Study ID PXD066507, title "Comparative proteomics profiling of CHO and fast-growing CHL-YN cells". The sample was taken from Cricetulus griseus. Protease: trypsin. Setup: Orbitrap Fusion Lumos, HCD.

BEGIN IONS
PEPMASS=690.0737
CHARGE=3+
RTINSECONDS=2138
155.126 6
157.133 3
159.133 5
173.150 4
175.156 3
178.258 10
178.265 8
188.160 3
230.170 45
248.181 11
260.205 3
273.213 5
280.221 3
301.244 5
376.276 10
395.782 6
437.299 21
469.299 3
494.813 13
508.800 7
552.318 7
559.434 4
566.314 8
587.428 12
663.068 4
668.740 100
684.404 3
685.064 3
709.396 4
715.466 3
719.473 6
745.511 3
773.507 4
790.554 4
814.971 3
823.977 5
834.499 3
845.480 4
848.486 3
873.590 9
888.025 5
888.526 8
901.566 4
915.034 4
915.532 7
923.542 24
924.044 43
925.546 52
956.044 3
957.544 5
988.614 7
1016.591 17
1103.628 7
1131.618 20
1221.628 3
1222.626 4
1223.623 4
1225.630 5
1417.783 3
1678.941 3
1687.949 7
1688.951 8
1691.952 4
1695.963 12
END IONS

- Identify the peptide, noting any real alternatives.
  [TMT6plex]-K[TMT6plex]WQDDM[Oxidation]GK[TMT6plex]K[TMT6plex]
Chance of being right: 99%

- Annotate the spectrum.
  376.276 y(1) +K[TMT6plex], 790.554 y(3) +GK[TMT6plex], 395.782 y(3)++, 469.299 y(4)++ +M[Oxidation], 587.428 b(1) +[TMT6plex]-K[TMT6plex], 773.507 b(2) +W, 901.566 b(3) +Q, 1016.591 b(4) +D, 508.800 b(4)++, 1131.618 b(5) +D, 566.314 b(5)++, 873.590 y(4)-CH4SO, 437.299 y(4)-CH4SO++, 988.614 y(5)-CH4SO, 1417.783 y(8)-CH4SO, 559.434 a(1), 745.511 a(2), 1103.628 a(5), 668.740 prec-CH4SO+++, 684.404 prec-NH3+++, 230.170 cleaved tag

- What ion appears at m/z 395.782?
  What appears at m/z 395.782 is y(3)++, namely the last 3 residues (GKK), charge 2+.

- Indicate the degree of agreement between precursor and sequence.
  Theory gives m/z 690.0726; the error is then +1.7 ppm.

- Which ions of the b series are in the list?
  b1, b2, b3, b4 and b5.

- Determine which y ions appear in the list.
  y1, y3 and y4.